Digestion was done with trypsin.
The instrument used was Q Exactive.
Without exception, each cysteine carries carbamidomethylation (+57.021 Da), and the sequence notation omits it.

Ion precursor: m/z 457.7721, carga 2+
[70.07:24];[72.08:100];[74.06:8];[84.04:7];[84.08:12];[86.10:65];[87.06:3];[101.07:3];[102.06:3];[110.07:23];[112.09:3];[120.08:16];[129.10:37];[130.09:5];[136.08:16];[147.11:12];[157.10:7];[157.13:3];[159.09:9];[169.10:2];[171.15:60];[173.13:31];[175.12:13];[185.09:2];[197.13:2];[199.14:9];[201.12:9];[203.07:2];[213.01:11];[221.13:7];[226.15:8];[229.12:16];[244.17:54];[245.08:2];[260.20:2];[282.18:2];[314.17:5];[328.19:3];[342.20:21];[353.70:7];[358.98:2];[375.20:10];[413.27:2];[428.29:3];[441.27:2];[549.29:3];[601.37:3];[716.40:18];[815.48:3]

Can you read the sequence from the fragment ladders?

The neutral mass of the precursor (m/z 457.7721, 2+) is 913.530 Da.

Start at 19.018 (water plus a proton) and follow the y series from the C-terminus:
y1 147.11: +128.09 = K
y2 244.17: +97.06 = P
y3 375.20: +131.03 = M
y5 601.37: +226.17 = possibly L/I + L/I
y6 716.40: +115.03 = D
y7 815.48: +99.08 = V
The gap from the last y ion to the whole peptide (MH+) is 99.06, which corresponds to V

b series (read from the N-terminus; start 1.007, a proton):
b2 199.14: +198.13 = possibly V + V
b3 314.17: +115.03 = D

What the steps support is VVD[226.17]MPK; they leave the rest open.

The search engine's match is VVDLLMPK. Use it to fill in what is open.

226.17 Da is LL, whose residues add up to 226.168.
The whole peptide comes to 913.531 Da, against 913.530 measured.

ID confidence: very high, 99%
Peak assignments:
147.11: y1
244.17: y2
375.20: y3
601.37: y5
716.40: y6
815.48: y7
199.14: b2
314.17: b3
129.10: y1-H2O
130.09: y1-NH3
226.15: y2-H2O
171.15: a2
201.12: int. DL-CO
229.12: int. DL
328.19: int. VDL
342.20: int. DLL
441.27: int. VDLL
70.07: imm. P
72.08: imm. V
84.08: imm. K-NH3
86.10: imm. L/I